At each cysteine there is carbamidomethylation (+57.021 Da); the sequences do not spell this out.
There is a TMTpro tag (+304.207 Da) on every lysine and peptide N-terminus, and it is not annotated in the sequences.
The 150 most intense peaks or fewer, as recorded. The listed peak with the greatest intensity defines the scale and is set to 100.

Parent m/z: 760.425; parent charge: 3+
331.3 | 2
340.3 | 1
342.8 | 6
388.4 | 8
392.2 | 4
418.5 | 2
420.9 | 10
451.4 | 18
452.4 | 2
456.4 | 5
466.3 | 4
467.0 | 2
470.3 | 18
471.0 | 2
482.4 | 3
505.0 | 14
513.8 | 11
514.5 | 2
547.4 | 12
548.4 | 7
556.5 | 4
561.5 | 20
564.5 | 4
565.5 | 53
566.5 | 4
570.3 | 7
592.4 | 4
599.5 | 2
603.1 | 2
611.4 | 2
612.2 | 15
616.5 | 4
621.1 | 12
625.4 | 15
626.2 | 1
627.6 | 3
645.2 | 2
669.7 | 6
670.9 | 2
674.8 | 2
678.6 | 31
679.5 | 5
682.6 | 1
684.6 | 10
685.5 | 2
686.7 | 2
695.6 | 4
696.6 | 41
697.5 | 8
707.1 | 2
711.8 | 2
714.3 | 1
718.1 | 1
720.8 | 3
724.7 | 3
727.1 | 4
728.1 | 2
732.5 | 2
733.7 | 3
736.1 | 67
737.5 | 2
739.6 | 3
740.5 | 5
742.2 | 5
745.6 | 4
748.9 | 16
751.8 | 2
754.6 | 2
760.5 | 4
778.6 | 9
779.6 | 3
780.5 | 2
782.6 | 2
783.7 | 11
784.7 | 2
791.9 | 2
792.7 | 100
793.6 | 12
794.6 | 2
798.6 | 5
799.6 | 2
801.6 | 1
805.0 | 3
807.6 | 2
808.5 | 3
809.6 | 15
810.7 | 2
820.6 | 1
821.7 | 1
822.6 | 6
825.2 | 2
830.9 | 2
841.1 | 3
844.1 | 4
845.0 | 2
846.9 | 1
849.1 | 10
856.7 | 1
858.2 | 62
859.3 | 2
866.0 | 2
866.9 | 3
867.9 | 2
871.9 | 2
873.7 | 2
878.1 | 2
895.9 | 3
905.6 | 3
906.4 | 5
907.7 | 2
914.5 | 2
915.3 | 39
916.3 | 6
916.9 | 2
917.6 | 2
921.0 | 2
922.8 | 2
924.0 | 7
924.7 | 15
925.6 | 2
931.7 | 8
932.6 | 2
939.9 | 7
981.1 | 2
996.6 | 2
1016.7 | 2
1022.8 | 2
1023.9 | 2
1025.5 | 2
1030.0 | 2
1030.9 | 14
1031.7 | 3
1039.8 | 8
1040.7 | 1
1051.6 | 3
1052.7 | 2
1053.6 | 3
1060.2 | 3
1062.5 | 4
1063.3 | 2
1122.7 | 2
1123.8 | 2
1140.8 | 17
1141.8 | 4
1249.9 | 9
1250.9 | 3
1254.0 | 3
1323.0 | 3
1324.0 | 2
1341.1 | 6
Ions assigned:
- 451.4: y1 +K
- 565.5: y2 +N
- 696.6: y3 +M
- 809.6: y4 +L
- 924.7: y5 +D
- 1039.8: y6 +D
- 1140.8: y7 +T
- 627.6: y8(2+) +L
- 748.9: y11(2+) +GVS
- 798.6: y12(2+) +V
- 931.7: y14(2+) +EH
- 547.4: b2 +LE
- 684.6: b3 +H
- 783.7: b4 +V
- 420.9: b5(2+) +G
- 470.3: b6(2+) +V
- 513.8: b7(2+) +S
- 621.1: b9(2+) +LT
- 736.1: b11(2+) +DD
- 792.7: b12(2+) +L
- 858.2: b13(2+) +M
- 915.3: b14(2+) +N
- 505.0: b7-H2O(2+)
- 561.5: b8-H2O(2+)
- 612.2: b9-H2O(2+)
- 849.1: b13-H2O(2+)
- 678.6: b10(2+) or y3-H2O
- 452.4: y1 13C
- 566.5: y2 13C
- 685.5: b3 13C
- 697.5: y3 13C
- 784.7: b4 13C
- 810.7: y4 13C
- 925.6: y5 13C
- 1040.7: y6 13C
- 1141.8: y7 13C
Rank 1: LEHVGVSLTDDLMNK - 99%
Modifications: only the fixed ones; Formula: C87[13C]14H169N21[15N]4O31S; Monoisotopic mass: 2278.2488 Da; Bond coverage: 14 of 14; Taxon: Homo sapiens; Order not shown by the fragments: none

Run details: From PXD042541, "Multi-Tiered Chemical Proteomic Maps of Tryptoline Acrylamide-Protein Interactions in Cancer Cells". The sample under study is from Homo sapiens. The sample: strain: Ramos; material: cells. Peptides were generated by digestion with trypsin. Fragmentation: CID. Fragment m/z values are accurate only to about 0.5.